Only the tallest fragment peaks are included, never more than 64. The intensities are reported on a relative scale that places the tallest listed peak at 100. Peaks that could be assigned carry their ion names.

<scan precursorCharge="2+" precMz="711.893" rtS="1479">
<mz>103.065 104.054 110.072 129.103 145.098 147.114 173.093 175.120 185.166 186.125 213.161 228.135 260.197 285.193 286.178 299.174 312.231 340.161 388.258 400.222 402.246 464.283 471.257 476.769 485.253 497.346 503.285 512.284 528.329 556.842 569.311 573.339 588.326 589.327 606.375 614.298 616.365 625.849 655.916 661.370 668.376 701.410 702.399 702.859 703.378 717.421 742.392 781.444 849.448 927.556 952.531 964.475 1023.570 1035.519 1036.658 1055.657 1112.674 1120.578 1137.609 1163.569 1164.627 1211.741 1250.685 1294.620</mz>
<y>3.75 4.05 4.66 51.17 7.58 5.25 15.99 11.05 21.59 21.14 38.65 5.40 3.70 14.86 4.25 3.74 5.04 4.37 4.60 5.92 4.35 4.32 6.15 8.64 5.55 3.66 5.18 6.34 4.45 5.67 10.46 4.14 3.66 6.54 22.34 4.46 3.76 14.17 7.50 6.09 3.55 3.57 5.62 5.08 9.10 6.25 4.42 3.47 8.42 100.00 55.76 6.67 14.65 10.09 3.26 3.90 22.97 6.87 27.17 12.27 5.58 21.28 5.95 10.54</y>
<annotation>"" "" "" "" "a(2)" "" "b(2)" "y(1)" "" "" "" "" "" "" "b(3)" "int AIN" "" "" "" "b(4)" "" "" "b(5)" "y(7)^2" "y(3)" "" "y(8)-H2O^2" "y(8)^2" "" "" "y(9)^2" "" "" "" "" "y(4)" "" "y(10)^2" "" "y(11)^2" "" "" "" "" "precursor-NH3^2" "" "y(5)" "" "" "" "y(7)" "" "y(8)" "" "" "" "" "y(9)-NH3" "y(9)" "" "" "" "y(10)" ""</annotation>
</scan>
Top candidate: TAINAPLKEYFR [99%]
Elemental formula: C66H103N17O18; Explained intensity: 33%; Source protein: Bacterial regulatory proteins, tetR family (DEACI_1575, A0A8S0X5G6); Residues: 120-131; Measured neutral mass: 1421.771 Da; Order taken from the database: P6-L7, Y10-F11
Probably co-isolated: LVVGKPLTLDQLK [z=2] - y(1) at 147.114 | b(2) at 213.161 | y(2) at 260.197 | b(3) at 312.231 | y(3) at 388.258 | b(5) at 497.346 | y(6) at 717.421 | y(8) at 927.556 | y(9) at 1055.657 | y(10) at 1112.674 | y(11) at 1211.741

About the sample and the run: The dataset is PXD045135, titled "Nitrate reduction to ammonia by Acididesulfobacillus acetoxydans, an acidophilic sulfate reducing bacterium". The sample was taken from Acididesulfobacillus acetoxydans. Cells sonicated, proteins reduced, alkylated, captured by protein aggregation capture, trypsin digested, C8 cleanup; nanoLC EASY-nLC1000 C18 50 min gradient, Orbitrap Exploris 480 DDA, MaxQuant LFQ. Sample conditions: strain: DSM 29876; material: cells; medium: anoxic basal medium with glycerol and yeast extract; time: mid-exponential phase; treatment: nitrate as electron acceptor (20 mM nitrate). Digestion was done with trypsin. The peptide ions were fragmented by HCD; the mass spectrometer was Orbitrap Exploris 480.